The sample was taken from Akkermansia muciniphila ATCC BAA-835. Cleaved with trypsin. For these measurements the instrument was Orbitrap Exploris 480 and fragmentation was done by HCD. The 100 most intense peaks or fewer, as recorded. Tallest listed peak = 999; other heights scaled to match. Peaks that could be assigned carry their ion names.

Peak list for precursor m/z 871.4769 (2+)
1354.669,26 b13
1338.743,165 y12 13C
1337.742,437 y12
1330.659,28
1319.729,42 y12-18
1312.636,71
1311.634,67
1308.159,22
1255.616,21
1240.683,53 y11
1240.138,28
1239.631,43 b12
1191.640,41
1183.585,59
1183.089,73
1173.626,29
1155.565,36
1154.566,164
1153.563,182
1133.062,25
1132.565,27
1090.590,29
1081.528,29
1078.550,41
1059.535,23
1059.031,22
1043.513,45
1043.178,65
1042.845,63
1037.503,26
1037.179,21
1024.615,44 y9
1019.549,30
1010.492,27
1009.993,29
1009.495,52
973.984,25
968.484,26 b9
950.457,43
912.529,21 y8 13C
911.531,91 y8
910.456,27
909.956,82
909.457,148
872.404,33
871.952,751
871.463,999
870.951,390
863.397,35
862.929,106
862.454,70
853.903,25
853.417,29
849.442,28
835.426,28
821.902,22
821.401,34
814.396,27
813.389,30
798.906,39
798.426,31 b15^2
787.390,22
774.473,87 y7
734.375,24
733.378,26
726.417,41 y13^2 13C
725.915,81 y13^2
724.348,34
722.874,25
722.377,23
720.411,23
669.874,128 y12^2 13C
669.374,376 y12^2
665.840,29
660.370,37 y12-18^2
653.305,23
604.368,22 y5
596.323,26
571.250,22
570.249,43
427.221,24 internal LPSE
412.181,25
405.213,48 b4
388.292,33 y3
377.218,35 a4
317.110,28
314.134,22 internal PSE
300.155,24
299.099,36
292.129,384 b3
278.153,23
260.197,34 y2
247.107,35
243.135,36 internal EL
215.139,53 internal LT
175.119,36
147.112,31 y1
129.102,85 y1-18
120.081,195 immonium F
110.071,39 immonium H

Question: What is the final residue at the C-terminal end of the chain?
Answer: Lysine, written K.

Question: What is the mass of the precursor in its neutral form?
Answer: 1740.939 Da, found by subtracting 1.00728 from the m/z and multiplying the difference by 2.

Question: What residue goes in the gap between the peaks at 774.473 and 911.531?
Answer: Gap: 137.058 | Match: histidine (H) | Residue mass: 137.059

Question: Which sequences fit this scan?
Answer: SGFLPSELHGLTDKLK
Probability correct: 99%

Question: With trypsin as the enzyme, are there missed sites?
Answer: The missed-cleavage count is 1, with no cut after K14.

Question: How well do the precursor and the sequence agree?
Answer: A theoretical m/z of 871.4778 puts the error at -1.0 ppm.

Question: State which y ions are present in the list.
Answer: y1, y2, y3, y5, y7, y8, y9, y11, y12 and y13.

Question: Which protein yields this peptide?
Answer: Alanine racemase (Amuc_1850, B2UN53), residues 138 to 153.